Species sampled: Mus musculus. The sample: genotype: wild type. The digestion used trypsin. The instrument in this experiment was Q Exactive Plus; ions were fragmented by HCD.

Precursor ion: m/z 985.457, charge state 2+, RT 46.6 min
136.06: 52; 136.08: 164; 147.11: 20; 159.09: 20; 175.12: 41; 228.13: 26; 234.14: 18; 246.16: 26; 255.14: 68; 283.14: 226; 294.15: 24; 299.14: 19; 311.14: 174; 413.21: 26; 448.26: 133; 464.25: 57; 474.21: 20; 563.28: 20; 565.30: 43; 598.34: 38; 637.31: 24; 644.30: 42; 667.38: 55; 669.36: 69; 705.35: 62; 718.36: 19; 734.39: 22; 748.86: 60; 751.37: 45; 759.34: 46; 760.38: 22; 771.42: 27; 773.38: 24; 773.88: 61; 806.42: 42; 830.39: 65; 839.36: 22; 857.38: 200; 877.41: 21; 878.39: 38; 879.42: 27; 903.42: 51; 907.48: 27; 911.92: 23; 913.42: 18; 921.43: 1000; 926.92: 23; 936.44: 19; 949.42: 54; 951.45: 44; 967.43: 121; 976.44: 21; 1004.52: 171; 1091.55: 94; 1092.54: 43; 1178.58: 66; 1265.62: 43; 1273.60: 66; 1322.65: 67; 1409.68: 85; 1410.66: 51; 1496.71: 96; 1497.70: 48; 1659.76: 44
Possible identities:
#1 FYYSSGSSSPTHAK(cam)SAHV (confidence 90%)
Modifications: carbamidomethylation on K14; Explained intensity: 41%; Cleavages seen: 16 of 17; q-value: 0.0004; From protein: Claudin-11 (Cldn11, Q60771); Position in protein: 190-207; Organism: Mus musculus; Order not fixed by the main ion series: S15-A16
Explained peaks: 136.08: immonium Y; 255.14: y2+; 283.14: a2+; 311.14: b2+; 413.21: y4+; 474.21: b3+; 598.34: y5+; 669.36: y6+; 705.35: y14++; 748.86: y15++; 806.42: y7+; 830.39: y16++; 903.42: y17-NH3++; 907.48: y8+; 911.92: y17++; 926.92: b17++; 976.44: parent-H2O++; 1004.52: y9+; 1091.55: y10+; 1178.58: y11+; 1265.62: y12+; 1322.65: y13+; 1409.68: y14+; 1496.71: y15+; 1659.76: y16+